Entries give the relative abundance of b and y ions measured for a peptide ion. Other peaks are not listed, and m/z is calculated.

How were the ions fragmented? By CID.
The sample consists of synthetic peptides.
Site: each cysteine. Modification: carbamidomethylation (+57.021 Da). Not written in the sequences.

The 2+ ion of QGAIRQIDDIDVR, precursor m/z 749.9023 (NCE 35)
257.124 3 b3
274.187 91 y2
370.208 1 b4
384.230 1 b7++
389.214 1 y3
487.251 1 y8++
499.257 1 b9++
502.298 26 y4
526.310 1 b5
555.799 1 b10++
565.302 1 y9++
613.312 1 b11++
617.325 44 y5
654.368 1 b6
657.362 2 y11++
662.846 1 b12++
732.352 12 y6
767.452 1 b7
845.436 2 y7
882.479 51 b8
973.495 3 y8
997.506 44 b9
1110.590 2 b10
1129.596 1 y9
1225.617 100 b11
1324.686 3 b12

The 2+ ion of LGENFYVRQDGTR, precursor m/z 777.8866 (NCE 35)
276.167 1 y2
300.155 1 b3
333.188 49 y3
366.691 1 y6++
414.198 1 b4
416.225 1 y7++
448.215 3 y4
490.253 1 b8++
497.757 1 y8++
554.283 1 b9++
561.267 2 b5
571.291 3 y9++
576.274 6 y5
628.313 49 y10++
640.307 1 b11++
692.834 4 y11++
721.345 3 y12++
724.330 2 b6
732.375 1 y6
823.398 1 b7
831.443 1 y7
979.500 6 b8
994.506 1 y8
1107.558 3 b9
1141.575 1 y9
1222.585 100 b10
1255.618 1 y10
1279.607 1 b11
1380.654 4 b12

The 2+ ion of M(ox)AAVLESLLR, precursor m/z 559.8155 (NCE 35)
175.119 4 y1
219.080 29 b2
288.203 8 y2
290.117 27 b3
309.184 1 y5++
389.185 30 b4
401.287 5 y3
415.261 2 y7++
450.779 2 y8++
486.298 3 y9++
488.319 21 y4
502.269 19 b5
617.362 35 y5
631.312 9 b6
718.344 5 b7
730.446 100 y6
829.514 67 y7
831.428 5 b8
900.551 32 y8
944.512 5 b9
971.588 3 y9